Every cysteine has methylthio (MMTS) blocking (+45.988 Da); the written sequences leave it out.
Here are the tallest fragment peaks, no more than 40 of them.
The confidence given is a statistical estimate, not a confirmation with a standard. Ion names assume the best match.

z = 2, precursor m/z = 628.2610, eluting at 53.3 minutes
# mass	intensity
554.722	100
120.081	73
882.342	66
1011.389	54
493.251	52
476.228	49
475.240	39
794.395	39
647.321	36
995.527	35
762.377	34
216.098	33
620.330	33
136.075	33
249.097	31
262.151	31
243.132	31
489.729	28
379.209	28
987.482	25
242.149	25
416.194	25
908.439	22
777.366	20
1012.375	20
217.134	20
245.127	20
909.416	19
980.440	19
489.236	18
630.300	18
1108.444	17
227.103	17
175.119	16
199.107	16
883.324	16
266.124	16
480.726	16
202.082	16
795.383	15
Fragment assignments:
m/z 120.08: immonium F
m/z 175.12: y1
m/z 217.13: a2
m/z 245.13: b2
m/z 554.72: y9^2
m/z 882.34: y7
m/z 1011.39: y8
m/z 1108.44: y9
Peptide call: FPESCQDEVR, probable, 90%
Calculated mass: 1254.5009 Da
Mass error: +5.2 ppm
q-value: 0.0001
Residues the ladder does not order: S4-V9
Another precursor seems to contribute: QHLNPGFNSQL/2 at m/z 627.82, with b2 266.12, b3 379.21, b4 493.25, b6 647.32, y7 762.38, b7 794.40, b8 908.44

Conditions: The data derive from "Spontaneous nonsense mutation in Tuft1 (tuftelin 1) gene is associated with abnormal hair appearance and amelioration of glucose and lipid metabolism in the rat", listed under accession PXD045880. Origin (species): Rattus norvegicus. Sample conditions: strain: BXH6 recombinant inbred; material: liver; genotype: Tuft1 nonsense mutant. Digestion of the proteins employed trypsin. Precursors were fragmented using HCD; instrument: Orbitrap Exploris 480.